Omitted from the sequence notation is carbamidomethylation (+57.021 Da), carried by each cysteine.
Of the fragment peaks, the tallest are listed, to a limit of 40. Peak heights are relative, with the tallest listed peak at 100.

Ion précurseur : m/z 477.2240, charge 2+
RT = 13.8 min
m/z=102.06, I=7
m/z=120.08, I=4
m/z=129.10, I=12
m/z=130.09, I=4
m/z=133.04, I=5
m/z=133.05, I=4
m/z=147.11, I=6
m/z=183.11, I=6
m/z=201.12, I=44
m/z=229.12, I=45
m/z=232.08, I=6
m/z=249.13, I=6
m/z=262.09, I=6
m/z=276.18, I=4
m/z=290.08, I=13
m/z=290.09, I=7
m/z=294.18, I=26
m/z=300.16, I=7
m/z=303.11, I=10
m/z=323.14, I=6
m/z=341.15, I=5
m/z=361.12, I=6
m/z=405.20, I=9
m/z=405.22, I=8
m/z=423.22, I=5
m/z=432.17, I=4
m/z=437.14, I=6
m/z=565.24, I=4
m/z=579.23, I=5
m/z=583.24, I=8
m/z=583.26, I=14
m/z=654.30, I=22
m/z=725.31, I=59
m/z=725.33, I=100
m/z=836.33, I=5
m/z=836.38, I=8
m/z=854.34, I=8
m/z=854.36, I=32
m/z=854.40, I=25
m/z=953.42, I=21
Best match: VEAACEFK [99%]
Mods: only the fixed ones | Chemical formula: C41H64N10O14S | Theoretical neutral mass: 952.4324 Da | Mass error: +1.1 ppm | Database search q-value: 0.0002 | Order taken from the database: none
Ion assignments: 102.06: Imm-E, 120.08: Imm-F, 130.09: y1-NH3, 147.11: y1, 201.12: a2, 229.12: b2, 232.08: int AC, 262.09: int CE-CO, 290.08: int CE, 294.18: y2, 300.16: b3, 423.22: y3, 437.14: int CEF, 565.24: y4-H2O, 583.26: y4, 654.30: y5, 725.33: y6, 854.36: y7

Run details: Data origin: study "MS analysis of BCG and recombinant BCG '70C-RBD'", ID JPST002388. Proteolytic enzyme: trypsin. Instrument: TripleTOF 5600.